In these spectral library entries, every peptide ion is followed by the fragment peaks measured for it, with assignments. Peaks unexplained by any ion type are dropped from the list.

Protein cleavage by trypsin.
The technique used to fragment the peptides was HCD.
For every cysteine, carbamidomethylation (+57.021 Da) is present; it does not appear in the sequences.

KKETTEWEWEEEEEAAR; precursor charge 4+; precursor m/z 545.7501
158.092; 21 y1-NH3
159.092; 100 imm W
175.119; 55 y1
213.086; 13 int(ET-H2O)
229.131; 10 y2-NH3
231.097; 12 int(ET)
241.082; 35 int(EE-H2O)
246.156; 23 y2
259.092; 13 int(EE)
288.133; 7 int(EW-CO)
298.120; 7 int(EW-H2O)
300.166; 7 y3-NH3
316.129; 13 int(EW)
317.193; 46 y3
428.226; 11 y4-H2O
446.236; 43 y4
557.268; 10 y5-H2O
575.278; 31 y5
686.309; 7 y6-H2O
704.320; 17 y6
717.377; 6 b6
833.361; 9 y7
903.453; 7 b7
1032.498; 11 b8
Probability correct: 0.99

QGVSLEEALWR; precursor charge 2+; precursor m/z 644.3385
101.071; 17 a1
102.055; 22 imm E
112.087; 15 imm R-NH3
158.092; 36 a2
159.091; 37 imm W
168.076; 69 b2-H2O
169.060; 17 b2-NH3
175.119; 100 y1
186.087; 30 b2
268.128; 21 b3-NH3
330.128; 13 int(EEA)
344.170; 22 y2-NH3
545.319; 14 y4
674.360; 15 y5
803.404; 15 y6
1003.522; 12 y8
Probability correct: 0.99